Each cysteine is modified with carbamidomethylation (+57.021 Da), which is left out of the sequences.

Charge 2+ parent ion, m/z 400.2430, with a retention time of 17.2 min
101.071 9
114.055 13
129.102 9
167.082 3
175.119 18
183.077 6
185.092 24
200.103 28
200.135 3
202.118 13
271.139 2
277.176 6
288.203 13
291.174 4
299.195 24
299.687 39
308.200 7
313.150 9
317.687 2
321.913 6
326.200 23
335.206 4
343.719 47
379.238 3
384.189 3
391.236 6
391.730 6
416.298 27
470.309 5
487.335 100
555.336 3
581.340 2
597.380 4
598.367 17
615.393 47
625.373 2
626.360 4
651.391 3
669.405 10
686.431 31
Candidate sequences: {"[+42.0106]-AAQAKLR": "85%"}
Modified residues: acetylation on the N-terminus | Theoretical neutral mass: 798.4712 Da | Cleavages seen: 6 of 6 | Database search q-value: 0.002 | Precursor neutral mass: 798.471 Da | Stretches of unproven order: none
Assignments:
m/z 175.119: y1+
m/z 288.203: y2+
m/z 416.298: y3+
m/z 487.335: y4+
m/z 615.393: y5+
m/z 308.200: y5++
m/z 686.431: y6+
m/z 343.719: y6++
m/z 114.055: b1+
m/z 185.092: b2+
m/z 313.150: b3+
m/z 384.189: b4+
m/z 625.373: b6+
m/z 470.309: y4-NH3+
m/z 598.367: y5-NH3+
m/z 299.687: y5-NH3++
m/z 669.405: y6-NH3+
m/z 335.206: y6-NH3++
m/z 167.082: b2-H2O+
m/z 391.236: prec-H2O++
m/z 391.730: prec-NH3++
m/z 200.103: internal AQ
m/z 271.139: internal AQA
m/z 101.071: Imm-Q

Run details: Recorded for this sample: run type: standard; material: synthetic tryptic peptide pool. Fragmentation: HCD; instrument: Orbitrap Fusion ETD. Source: synthetic peptides.